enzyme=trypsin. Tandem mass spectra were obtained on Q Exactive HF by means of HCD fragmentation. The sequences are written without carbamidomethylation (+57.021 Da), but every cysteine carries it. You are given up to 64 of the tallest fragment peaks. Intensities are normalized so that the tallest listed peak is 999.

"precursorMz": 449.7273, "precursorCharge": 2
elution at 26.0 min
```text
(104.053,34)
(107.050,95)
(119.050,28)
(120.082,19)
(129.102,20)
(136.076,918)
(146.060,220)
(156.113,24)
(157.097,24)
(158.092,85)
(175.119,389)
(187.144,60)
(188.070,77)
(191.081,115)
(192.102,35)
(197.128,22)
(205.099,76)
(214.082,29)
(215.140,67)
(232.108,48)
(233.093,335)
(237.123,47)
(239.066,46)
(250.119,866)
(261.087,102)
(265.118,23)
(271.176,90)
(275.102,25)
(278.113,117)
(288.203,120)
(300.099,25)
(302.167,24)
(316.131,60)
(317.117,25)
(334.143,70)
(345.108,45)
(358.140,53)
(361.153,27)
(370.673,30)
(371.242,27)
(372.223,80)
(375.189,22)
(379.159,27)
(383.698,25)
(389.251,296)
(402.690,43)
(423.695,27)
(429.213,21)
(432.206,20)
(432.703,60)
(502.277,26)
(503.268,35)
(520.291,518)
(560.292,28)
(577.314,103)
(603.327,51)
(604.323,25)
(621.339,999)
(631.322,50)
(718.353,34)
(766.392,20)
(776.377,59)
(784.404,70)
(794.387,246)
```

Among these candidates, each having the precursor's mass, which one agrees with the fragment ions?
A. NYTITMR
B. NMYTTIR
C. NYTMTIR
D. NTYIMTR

Pick C, NYTMTIR.

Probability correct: 0.99
Annotation: 104.053 immonium M, 136.076 immonium Y, 158.092 y(1)-NH3, 175.119 y(1), 187.144 int TI-CO, 197.128 int TI-H2O, 215.140 int TI, 237.123 int YT-CO, 250.119 a(2), 261.087 b(2)-NH3, 265.118 int YT, 271.176 y(2)-NH3, 278.113 b(2), 288.203 y(2), 302.167 y(5)-H2O 2+, 316.131 int TMT-H2O, 334.143 int TMT, 361.153 b(3)-H2O, 371.242 y(3)-H2O, 372.223 y(3)-NH3, 379.159 b(3), 383.698 y(6)-H2O 2+, 389.251 y(3), 502.277 y(4)-H2O, 503.268 y(4)-NH3, 520.291 y(4), 603.327 y(5)-H2O, 621.339 y(5), 766.392 y(6)-H2O, 784.404 y(6)